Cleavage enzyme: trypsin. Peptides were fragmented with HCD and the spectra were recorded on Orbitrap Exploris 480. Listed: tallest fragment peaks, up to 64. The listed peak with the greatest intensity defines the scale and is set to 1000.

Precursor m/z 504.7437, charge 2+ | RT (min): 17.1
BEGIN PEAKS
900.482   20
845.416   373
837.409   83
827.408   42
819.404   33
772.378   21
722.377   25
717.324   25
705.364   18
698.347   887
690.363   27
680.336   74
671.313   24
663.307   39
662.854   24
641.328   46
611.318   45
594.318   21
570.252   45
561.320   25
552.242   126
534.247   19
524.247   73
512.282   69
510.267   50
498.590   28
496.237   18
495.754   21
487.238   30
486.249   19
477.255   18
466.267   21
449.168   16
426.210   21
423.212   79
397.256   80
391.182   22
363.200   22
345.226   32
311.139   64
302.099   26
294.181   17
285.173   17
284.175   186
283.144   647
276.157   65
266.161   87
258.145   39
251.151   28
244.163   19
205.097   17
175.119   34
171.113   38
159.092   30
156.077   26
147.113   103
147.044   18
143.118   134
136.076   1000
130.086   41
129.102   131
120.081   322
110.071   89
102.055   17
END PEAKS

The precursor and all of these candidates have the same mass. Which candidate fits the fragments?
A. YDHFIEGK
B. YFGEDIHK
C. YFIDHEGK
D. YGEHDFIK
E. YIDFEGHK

Best fit: B

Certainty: 99%
Labelled peaks:
y1 147.11
y2 284.18
y3 397.26
y4 512.28
y5 641.33
y6 698.35
y7 845.42
y7^2 423.21
b2 311.14
y1-H2O 129.10
y1-NH3 130.09
y2-H2O 266.16
y6-H2O 680.34
y7-H2O 827.41
a2 283.14
FG internal 205.10
IH internal 251.15
GED internal 302.10
FGED internal 449.17
imm E 102.06
imm H 110.07
imm F 120.08
imm Y 136.08